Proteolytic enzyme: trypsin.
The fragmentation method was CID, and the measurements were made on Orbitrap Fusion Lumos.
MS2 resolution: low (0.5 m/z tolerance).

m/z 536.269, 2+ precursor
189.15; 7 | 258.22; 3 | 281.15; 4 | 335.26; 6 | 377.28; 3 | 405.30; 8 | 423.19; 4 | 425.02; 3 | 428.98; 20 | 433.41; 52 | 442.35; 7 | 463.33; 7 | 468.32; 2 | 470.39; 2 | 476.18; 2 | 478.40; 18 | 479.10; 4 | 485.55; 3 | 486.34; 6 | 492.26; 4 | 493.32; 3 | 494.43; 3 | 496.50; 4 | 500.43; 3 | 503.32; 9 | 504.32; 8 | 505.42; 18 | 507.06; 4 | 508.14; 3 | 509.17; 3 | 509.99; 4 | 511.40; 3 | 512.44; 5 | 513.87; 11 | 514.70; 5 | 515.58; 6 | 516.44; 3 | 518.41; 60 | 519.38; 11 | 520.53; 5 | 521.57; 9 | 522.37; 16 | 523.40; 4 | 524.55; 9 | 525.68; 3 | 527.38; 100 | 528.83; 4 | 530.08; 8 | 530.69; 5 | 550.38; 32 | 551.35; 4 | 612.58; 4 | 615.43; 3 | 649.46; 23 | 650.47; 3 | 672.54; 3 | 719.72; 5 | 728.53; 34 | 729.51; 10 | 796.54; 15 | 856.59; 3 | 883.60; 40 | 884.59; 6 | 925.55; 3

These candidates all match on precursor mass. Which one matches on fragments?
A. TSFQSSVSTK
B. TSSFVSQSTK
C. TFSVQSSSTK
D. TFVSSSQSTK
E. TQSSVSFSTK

B, i.e. TSSFVSQSTK.

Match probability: 99%
Peaks accounted for: 189.15: b(2)+; 258.22: b(3)-H2O+; 335.26: y(3)+; 405.30: b(4)-H2O+; 423.19: b(4)+; 433.41: y(8)-H2O++; 442.35: y(8)++; 463.33: y(4)+; 522.37: b(5)+; 523.40: b(5)+ iso1; 527.38: parent-H2O++; 550.38: y(5)+; 551.35: y(5)+ iso1; 649.46: y(6)+; 650.47: y(6)+ iso1; 796.54: y(7)+; 883.60: y(8)+; 884.59: y(8)+ iso1; 925.55: b(9)+